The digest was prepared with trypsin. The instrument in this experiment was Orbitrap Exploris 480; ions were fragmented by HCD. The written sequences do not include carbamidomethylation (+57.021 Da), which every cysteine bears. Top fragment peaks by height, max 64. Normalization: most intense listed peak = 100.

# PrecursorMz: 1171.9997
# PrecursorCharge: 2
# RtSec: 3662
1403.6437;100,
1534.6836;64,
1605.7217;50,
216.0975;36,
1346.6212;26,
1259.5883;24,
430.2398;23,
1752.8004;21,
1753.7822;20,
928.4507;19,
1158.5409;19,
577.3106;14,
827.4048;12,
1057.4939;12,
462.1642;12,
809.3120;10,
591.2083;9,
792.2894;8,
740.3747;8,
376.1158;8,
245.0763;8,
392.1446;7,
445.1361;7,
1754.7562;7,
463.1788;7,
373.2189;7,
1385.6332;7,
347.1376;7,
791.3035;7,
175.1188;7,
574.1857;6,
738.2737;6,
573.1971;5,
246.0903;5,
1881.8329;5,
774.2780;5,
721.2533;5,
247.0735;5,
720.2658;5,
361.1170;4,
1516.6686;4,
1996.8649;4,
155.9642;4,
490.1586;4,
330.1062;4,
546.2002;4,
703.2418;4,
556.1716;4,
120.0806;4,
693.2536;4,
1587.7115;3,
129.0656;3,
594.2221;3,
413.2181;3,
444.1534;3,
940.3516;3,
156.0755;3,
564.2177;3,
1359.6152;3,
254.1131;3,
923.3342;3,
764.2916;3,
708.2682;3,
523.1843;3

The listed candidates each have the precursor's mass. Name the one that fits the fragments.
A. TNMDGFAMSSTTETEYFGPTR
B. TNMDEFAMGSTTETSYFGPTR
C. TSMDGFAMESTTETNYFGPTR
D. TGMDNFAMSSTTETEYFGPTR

Option: B; peptide: TNMDEFAMGSTTETSYFGPTR. Matched b and y ions by option: 10 for A, 24 for B, 5 for C and 5 for D.

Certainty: almost certain, 99%
Ions assigned: 120.0806 (imm F), 175.1188 (y_1), 216.0975 (b_2), 245.0763 (internal DE), 246.0903 (internal NM), 247.0735 (internal MD), 347.1376 (b_3), 361.1170 (internal NMD), 373.2189 (y_3), 376.1158 (internal MDE), 392.1446 (internal DEF), 413.2181 (y_4-17), 430.2398 (y_4), 444.1534 (b_4-18), 445.1361 (b_4-17), 462.1642 (b_4), 463.1788 (internal DEFA), 490.1586 (internal NMDE), 523.1843 (internal MDEF), 573.1971 (b_5-18), 574.1857 (b_5-17), 577.3106 (y_5), 591.2083 (b_5), 720.2658 (b_6-18), 721.2533 (b_6-17), 738.2737 (b_6), 740.3747 (y_6), 791.3035 (b_7-18), 792.2894 (b_7-17), 809.3120 (b_7), 827.4048 (y_7), 923.3342 (b_8-17), 928.4507 (y_8), 940.3516 (b_8), 1057.4939 (y_9), 1158.5409 (y_10), 1259.5883 (y_11), 1346.6212 (y_12), 1385.6332 (y_13-18), 1403.6437 (y_13), 1516.6686 (y_14-18), 1534.6836 (y_14), 1587.7115 (y_15-18), 1605.7217 (y_15), 1752.8004 (y_16), 1881.8329 (y_17), 1996.8649 (y_18)